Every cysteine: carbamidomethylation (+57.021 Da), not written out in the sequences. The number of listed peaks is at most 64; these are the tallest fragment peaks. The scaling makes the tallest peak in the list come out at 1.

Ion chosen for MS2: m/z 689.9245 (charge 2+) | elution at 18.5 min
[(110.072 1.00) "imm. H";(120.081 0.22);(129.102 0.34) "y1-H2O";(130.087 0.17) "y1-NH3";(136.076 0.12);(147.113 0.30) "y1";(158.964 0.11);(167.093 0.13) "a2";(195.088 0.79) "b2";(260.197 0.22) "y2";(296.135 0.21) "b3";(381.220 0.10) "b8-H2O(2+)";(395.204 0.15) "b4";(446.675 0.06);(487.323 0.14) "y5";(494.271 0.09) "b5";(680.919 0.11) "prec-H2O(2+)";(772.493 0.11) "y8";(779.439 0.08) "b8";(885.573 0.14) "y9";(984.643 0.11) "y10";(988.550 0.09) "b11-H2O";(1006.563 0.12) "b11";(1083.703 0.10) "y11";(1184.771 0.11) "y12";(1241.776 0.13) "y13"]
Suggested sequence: HGTVVLTALGGILK - 99%
Intensity explained: 90%
Cleavages seen: 11 of 13
Taxon: Equus caballus
Order taken from the database: T7-A8

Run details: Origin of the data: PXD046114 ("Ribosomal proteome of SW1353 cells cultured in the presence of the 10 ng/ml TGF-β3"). The sample was taken from Homo sapiens. Recorded for this sample: strain: SW1353; material: isolated ribosomes (cytoplasmic fraction); treatment: control (medium refresh); time: 3 days; medium: DMEM high glucose with 10% fetal calf serum; extract: sucrose cushion ribosome pellet. Digestion was done with trypsin. The mass spectrometer was Q Exactive HF.